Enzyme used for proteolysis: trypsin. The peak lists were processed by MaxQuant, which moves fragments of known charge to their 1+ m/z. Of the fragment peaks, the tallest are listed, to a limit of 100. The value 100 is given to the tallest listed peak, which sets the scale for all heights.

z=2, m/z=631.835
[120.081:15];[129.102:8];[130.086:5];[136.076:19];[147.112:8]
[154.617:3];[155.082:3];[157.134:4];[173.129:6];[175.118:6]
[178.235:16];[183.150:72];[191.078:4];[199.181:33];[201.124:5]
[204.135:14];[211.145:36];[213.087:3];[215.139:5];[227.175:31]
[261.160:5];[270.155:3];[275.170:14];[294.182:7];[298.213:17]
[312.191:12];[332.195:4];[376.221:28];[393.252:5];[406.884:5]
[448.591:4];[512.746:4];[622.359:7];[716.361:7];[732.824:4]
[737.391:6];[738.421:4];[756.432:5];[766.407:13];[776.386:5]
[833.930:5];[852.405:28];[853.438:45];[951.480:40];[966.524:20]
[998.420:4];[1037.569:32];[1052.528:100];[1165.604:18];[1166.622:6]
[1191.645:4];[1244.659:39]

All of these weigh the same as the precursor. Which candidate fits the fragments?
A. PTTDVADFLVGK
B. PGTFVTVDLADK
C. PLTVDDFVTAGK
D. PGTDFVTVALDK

C
b and y ions matched: 3 for A, 3 for B, 12 for C and 3 for D.

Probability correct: 99%
Assigned peaks: 120.08: immonium F, 129.10: y_1-H2O, 130.09: y_1-NH3, 147.11: y_1, 173.13: int TV-CO, 183.15: a_2, 201.12: int TV, 204.14: y_2, 211.15: b_2, 215.14: int LT, 275.17: y_3, 294.18: b_3-H2O, 312.19: b_3, 376.22: y_4, 393.25: b_4-H2O, 622.36: y_6, 737.39: y_7, 852.41: y_8, 951.48: y_9, 1052.53: y_10, 1165.60: y_11